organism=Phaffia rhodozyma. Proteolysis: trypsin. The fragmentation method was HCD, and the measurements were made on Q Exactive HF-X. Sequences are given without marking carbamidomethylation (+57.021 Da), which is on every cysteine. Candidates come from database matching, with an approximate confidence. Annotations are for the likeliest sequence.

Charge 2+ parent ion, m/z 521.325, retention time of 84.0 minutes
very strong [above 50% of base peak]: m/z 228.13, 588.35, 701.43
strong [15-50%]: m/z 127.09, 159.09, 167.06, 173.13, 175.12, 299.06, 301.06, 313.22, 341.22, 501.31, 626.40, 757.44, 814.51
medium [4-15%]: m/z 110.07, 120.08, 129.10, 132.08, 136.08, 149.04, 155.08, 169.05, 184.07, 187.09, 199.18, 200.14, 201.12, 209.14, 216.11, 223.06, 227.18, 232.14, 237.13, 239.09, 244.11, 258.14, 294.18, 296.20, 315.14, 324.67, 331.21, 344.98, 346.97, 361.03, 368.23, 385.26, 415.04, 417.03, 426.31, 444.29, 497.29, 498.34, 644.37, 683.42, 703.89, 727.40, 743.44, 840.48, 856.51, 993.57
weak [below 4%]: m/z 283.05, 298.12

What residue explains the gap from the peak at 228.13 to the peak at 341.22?
Spacing 113.09 -> leucine or isoleucine (L/I), residue mass 113.08.

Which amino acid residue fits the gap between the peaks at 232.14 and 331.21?
With a residue mass of 99.07, valine (V) matches the gap of 99.07.

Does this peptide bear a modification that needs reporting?
No reportable modification.

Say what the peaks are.
mz,ion
175.12,y(1)
200.14,a(3)
228.13,b(3)
232.14,y(2)
258.14,LSG internal
313.22,a(4)
331.21,y(3)
341.22,b(4)
444.29,y(4)
501.31,y(5)
588.35,y(6)
683.42,y(7)-H2O
701.43,y(7)
814.51,y(8)

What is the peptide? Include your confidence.
GGLILSGLVGR
Confidence: firm, 99%